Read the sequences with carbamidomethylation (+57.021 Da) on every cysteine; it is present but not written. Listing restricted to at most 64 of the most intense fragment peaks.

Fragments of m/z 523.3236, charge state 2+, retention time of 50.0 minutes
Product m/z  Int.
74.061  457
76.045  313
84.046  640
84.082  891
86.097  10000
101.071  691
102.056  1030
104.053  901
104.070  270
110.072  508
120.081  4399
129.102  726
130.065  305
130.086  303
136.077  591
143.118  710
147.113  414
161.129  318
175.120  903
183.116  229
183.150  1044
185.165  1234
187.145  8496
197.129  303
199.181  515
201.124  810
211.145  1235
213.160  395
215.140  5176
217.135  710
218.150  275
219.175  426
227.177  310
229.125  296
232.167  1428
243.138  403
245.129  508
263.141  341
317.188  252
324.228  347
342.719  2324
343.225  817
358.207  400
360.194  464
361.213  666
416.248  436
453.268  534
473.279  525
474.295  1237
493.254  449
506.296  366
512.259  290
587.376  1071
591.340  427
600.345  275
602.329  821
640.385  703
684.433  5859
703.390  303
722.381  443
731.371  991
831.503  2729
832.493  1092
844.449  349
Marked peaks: 147.11 y1 | 218.15 y2 | 361.21 y3 | 474.30 y4 | 587.38 y5 | 684.43 y6 | 342.72 y6++ | 831.50 y7 | 416.25 y7++ | 215.14 b2 | 129.10 y1-H2O | 130.09 y1-NH3 | 201.12 y2-NH3 | 197.13 b2-H2O | 74.06 a1 | 187.15 a2 | 183.15 int(PL-CO) | 199.18 int(LI-CO) | 211.15 int(PL) | 217.14 int(FP-CO) | 227.18 int(LI) | 245.13 int(FP) | 324.23 int(PLI) | 84.08 imm. K-NH3 | 86.10 imm. L/I | 120.08 imm. F
What it could be: {"TLFPLIE[+14.0157]AK": "80%", "none of these": "20%"}

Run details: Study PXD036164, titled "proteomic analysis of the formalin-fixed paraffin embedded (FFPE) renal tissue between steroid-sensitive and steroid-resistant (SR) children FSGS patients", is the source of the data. Derived from Homo sapiens. Digest: trypsin. Spectra were recorded on Q Exactive HF using HCD fragmentation.